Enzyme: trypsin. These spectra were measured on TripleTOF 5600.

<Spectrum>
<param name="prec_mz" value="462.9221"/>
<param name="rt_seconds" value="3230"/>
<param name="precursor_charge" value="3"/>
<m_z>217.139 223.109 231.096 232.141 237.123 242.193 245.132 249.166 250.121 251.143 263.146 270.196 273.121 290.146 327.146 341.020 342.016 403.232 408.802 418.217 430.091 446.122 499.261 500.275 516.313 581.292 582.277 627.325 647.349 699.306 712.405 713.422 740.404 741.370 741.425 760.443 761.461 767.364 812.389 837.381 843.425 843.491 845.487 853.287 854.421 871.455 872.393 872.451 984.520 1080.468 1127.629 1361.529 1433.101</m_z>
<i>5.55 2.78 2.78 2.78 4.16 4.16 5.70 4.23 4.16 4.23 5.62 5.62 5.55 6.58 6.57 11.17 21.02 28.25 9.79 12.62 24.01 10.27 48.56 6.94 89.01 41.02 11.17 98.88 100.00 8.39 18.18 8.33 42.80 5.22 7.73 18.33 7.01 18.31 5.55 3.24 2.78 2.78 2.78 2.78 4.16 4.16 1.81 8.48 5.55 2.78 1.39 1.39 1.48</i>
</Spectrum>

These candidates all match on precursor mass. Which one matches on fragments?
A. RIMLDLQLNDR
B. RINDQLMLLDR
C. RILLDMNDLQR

Option B.

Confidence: high
Fragment matches: 290.146 [y2], 403.232 [y3], 516.313 [y4], 647.349 [y5], 760.443 [y6], 270.196 [b2], 499.261 [b4], 627.325 [b5], 740.404 [b6], 871.455 [b7], 984.520 [b8], 273.121 [y2-NH3], 854.421 [b7-NH3], 242.193 [a2], 217.139 [int. LM-CO], 245.132 [int. LM]